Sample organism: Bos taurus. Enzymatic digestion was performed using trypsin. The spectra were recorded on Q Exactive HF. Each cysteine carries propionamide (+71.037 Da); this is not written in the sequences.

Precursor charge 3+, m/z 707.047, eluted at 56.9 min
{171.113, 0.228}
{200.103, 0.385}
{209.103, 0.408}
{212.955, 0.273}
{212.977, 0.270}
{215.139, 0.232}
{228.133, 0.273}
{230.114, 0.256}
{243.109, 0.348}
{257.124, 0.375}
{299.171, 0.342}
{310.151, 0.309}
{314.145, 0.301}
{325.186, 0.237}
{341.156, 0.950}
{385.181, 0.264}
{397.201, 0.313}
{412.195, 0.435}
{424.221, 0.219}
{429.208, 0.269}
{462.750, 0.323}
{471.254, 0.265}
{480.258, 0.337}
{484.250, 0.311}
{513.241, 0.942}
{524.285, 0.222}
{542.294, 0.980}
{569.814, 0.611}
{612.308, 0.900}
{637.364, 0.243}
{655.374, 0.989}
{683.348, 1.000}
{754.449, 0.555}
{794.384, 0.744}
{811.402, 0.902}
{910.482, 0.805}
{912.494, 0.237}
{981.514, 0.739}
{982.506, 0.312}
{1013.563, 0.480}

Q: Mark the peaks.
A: y3 = 341.156, y4 = 412.195, y5 = 513.241, y5^2 = 257.124, y6 = 612.308, y7 = 683.348, y8 = 811.402, y9 = 910.482, y10 = 981.514, b2 = 215.139, b4 = 471.254, b5 = 542.294, b6 = 655.374, b7 = 754.449, y8-NH3 = 794.384, y8-H2O^2 = 397.201, b3-H2O = 325.186, b5-H2O = 524.285, b6-H2O = 637.364, VA internal = 171.113, QA internal = 200.103, AH internal = 209.103, VQ internal = 228.133, TQ internal = 230.114, QN internal = 243.109, VAQ internal = 299.171, TAH internal = 310.151, AQN internal = 314.145, AQNA internal = 385.181, TQQA internal = 429.208

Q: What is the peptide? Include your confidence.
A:
#1 ITQQAIVAQNAAVQAVTAHAN, confident